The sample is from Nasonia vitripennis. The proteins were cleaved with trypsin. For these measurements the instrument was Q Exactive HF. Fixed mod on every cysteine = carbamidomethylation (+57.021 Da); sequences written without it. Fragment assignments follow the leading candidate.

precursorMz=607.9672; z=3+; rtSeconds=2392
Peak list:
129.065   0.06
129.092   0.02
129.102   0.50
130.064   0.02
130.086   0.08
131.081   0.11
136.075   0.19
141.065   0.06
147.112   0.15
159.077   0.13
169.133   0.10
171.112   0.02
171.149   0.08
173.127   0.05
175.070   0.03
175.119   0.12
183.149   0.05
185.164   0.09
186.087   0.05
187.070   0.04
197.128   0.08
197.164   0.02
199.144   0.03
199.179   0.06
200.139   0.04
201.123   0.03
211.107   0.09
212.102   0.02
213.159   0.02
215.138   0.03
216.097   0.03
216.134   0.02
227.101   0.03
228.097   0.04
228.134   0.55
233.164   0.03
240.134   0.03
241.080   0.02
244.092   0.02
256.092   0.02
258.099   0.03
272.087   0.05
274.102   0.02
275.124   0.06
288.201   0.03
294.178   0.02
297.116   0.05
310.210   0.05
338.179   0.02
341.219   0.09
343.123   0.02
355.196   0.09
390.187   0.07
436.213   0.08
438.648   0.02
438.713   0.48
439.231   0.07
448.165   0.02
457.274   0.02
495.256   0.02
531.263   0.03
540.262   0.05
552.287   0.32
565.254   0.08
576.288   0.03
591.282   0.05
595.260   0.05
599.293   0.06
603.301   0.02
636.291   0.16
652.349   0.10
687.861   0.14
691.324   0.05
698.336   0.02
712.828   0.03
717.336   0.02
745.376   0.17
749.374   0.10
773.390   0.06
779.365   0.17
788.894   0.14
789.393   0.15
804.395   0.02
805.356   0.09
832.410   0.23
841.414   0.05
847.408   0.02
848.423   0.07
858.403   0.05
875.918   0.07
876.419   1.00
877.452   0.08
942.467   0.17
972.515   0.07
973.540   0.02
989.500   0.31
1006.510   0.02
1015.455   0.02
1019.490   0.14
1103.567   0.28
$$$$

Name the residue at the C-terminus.
Arginine, R.

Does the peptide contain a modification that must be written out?
Negative.

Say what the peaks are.
y(10)²⁺ at 552.287, y(9)-NH3 at 989.500, y(10) at 1103.567, y(16)²⁺ at 832.410, y(14)²⁺ at 745.376, y(6) at 636.291, y(15)²⁺ iso1 at 789.393, y(15)²⁺ at 788.894, y(13)²⁺ at 687.861, b(2) at 159.077, y(1) at 175.119, a(2) at 131.081, y(7) at 749.374, y(12)²⁺ at 652.349, int PEK at 355.196, y(4) at 436.213, y(5) at 565.254, y(17)²⁺ at 875.918, b(2)-H2O at 141.065, b(3)-H2O at 228.097, b(5) at 448.165, int SDA at 274.102, y(9)-NH3²⁺ at 495.256, y(9) at 1006.510, int SDA-H2O at 256.092

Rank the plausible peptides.
ASSSDASLPEKLAESSSR
Match confidence: almost certain
Other possibilities: none
Looks chimeric with: VQLPPQDYTR [z=2] - b(2) at 228.134, b(3) at 341.219, y(3) at 439.231, y(6) at 779.365, y(7) at 876.419